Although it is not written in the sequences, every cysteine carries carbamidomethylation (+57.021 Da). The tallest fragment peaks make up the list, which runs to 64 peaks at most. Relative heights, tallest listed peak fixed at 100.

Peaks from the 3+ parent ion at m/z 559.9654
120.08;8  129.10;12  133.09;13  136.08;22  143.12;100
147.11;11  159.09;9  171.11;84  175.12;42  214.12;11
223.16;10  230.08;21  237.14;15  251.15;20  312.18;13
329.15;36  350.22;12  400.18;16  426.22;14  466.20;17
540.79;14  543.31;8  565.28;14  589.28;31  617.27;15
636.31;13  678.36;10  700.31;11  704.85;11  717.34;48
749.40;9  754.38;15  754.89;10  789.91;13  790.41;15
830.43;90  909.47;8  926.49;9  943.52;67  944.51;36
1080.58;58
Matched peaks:
| m/z | ion |
|---|---|
| 143.12 | a2 |
| 830.43 | y6 |
| 171.11 | b2 |
| 943.52 | y7 |
| 1080.58 | y8 |
| 717.34 | y5 |
| 175.12 | y1 |
| 944.51 | b9-NH3 |
| 589.28 | y4 |
| 136.08 | immonium Y |
| 230.08 | int ND |
| 251.15 | int HL |
| 466.20 | int NDVH |
| 237.14 | int VH |
| 754.38 | y12++ |
| 790.41 | y13++ 13C |
| 426.22 | y3 |
| 540.79 | y8++ |
| 789.91 | y13++ |
| 312.18 | y2 |
| 350.22 | int VHL |
| 704.85 | y11++ |
| 700.31 | y5-NH3 |
| 214.12 | int VN |
| 223.16 | int HL-CO |
| 926.49 | y7-NH3 |
ID: VAVNDVHLLQYNHR
Estimated probability: 99%
PTMs: none | Formula: C74H116N24O21 | Monoisotopic mass: 1676.8747 Da | Error: -0.2 ppm | Explained intensity: 81% | Bonds covered: 11 of 13 | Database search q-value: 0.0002

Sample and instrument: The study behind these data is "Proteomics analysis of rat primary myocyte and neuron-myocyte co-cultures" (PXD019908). The analysed material came from Rattus norvegicus. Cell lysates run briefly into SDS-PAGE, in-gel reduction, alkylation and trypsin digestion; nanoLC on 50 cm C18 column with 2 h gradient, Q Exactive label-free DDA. The sample: material: neonatal cardiomyocyte and sympathetic neuron co-culture cells; treatment: co-culture with sympathetic stellate neurons. Digestion enzyme: trypsin. Acquisition was done on Q Exactive.